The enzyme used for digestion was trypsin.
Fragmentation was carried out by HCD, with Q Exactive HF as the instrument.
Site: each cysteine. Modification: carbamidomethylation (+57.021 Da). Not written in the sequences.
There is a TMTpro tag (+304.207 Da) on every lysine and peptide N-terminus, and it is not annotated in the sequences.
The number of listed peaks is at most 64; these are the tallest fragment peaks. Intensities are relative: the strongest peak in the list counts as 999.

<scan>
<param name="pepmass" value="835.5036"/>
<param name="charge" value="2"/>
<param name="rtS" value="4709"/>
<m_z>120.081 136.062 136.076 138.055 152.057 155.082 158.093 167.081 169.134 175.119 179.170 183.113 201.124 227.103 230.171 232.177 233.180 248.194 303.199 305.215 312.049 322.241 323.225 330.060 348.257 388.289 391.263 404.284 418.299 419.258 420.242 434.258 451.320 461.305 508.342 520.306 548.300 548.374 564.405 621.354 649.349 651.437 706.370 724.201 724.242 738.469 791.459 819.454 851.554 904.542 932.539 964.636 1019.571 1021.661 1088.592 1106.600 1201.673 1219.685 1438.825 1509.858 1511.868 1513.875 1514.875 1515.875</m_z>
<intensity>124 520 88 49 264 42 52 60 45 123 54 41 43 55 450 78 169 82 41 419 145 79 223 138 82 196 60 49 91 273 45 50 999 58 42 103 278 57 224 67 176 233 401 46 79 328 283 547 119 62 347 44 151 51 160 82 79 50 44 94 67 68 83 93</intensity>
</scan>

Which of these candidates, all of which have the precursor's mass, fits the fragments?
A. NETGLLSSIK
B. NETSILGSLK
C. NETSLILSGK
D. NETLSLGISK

It is A, NETGLLSSIK. Count the b and y ions that match: 16 for A, 10 for B, 7 for C and 8 for D.

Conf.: 99%
Annotation:
m/z 451.320: y1 +K
m/z 564.405: y2 +I
m/z 651.437: y3 +S
m/z 738.469: y4 +S
m/z 851.554: y5 +L
m/z 964.636: y6 +L
m/z 1021.661: y7 +G
m/z 419.258: b1 +N
m/z 548.300: b2 +E
m/z 649.349: b3 +T
m/z 706.370: b4 +G
m/z 819.454: b5 +L
m/z 932.539: b6 +L
m/z 1019.571: b7 +S
m/z 1106.600: b8 +S
m/z 1219.685: b9 +I
m/z 1088.592: b8-H2O
m/z 1201.673: b9-H2O
m/z 391.263: a1
m/z 520.306: a2
m/z 621.354: a3
m/z 791.459: a5
m/z 904.542: a6
m/z 183.113: LS-H2O internal
m/z 201.124: LS internal
m/z 305.215: intact tag